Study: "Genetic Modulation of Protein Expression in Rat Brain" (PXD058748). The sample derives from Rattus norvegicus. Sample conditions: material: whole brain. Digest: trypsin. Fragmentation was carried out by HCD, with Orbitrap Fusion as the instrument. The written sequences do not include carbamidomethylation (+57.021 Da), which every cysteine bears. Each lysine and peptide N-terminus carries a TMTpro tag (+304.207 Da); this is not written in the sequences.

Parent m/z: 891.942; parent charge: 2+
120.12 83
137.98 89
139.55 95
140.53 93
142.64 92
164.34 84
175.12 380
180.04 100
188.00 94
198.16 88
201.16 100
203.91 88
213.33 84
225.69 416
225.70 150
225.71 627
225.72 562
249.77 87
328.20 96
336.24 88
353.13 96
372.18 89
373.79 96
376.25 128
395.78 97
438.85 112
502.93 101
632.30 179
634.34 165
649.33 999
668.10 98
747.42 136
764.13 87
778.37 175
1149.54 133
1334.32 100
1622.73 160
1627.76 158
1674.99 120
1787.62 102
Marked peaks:
- y1, 175.12
- int(EEL), 372.18
- b1, 376.25
- y5-NH3, 632.30
- b3, 634.34
- y5, 649.33
- b4, 747.42
- y6, 778.37
- y9, 1149.54
Sequence: AEELEEEPFTER [99%]
PTMs: only the fixed ones
Chemical formula: C71[13C]7H120N16[15N]2O29
Calculated mass: 1781.8644 Da
Matched intensity: 35%
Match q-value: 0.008
Measured neutral mass: 1781.869 Da
Stretches of unproven order: P8-E11